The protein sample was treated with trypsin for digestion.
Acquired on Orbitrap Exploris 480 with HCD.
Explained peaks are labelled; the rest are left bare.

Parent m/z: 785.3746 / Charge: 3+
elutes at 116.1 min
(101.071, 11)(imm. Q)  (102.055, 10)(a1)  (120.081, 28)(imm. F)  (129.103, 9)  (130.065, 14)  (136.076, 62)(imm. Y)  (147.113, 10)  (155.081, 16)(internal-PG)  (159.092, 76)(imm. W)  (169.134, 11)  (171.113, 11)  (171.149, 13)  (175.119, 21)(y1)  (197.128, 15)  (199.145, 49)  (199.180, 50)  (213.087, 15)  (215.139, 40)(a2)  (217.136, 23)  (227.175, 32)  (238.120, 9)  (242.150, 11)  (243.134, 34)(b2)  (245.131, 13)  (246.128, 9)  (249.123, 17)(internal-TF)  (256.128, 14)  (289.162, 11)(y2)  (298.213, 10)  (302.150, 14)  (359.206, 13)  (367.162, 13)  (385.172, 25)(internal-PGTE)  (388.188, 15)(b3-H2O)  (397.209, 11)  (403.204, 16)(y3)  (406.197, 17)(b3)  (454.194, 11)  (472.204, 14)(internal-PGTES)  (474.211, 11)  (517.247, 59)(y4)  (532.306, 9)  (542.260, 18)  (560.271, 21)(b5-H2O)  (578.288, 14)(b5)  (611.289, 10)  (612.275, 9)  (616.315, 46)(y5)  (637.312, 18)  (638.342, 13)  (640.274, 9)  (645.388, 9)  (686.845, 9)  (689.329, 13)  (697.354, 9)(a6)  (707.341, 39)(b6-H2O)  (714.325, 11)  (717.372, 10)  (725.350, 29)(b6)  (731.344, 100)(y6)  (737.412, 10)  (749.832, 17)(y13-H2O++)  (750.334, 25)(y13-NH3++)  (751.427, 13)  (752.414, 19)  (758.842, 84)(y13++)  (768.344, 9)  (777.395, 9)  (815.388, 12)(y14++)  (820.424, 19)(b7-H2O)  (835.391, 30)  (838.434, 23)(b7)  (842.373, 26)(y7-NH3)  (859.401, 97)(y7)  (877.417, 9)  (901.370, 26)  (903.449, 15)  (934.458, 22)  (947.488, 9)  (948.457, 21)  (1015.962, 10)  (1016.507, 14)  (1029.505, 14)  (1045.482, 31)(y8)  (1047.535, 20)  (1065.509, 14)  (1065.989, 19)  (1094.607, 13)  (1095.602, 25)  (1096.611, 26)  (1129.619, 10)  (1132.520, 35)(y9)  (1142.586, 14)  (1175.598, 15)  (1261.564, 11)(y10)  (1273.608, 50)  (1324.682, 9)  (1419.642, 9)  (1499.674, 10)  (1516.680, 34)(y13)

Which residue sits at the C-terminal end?
R, that is, arginine.

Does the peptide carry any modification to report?
Modifications to report: none.

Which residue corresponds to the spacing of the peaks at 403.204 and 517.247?
The observed gap, 114.043, agrees with the residue mass of asparagine (N), 114.043.

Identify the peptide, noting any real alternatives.
ELYATFIPGTESWQDVNNNR
Reliability: high
Likely also present: SAPSVLIWGSGMPLR (2+), giving b3 256.128, y7 717.372, y8 903.449, y10 1129.619